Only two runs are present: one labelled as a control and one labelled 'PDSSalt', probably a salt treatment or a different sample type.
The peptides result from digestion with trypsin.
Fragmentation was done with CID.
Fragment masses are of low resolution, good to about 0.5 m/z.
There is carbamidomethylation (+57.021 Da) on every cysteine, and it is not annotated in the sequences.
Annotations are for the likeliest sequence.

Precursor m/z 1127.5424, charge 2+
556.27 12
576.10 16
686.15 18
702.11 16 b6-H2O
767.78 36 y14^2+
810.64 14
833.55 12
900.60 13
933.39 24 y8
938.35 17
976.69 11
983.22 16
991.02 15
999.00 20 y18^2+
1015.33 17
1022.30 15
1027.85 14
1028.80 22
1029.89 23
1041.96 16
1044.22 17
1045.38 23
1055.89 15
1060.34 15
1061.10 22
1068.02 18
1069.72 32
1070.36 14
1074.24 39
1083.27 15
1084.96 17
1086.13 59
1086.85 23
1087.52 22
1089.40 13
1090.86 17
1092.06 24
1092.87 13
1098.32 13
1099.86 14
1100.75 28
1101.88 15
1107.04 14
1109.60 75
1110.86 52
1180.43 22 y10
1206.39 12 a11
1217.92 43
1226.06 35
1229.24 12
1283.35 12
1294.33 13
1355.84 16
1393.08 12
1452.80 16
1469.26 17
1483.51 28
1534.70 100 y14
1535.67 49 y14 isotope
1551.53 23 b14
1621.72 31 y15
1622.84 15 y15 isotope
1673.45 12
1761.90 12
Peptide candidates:
- EQLDFSPSGICSMVQVTDLK [0.90]
Modified residues: only the fixed ones; Mass error: +2.0 ppm; Cleavages seen: 6 of 19; Residues the ladder does not order: E1-Q2, L3-F5, P7-I10, C11-S12, M13-V14, Q15-K20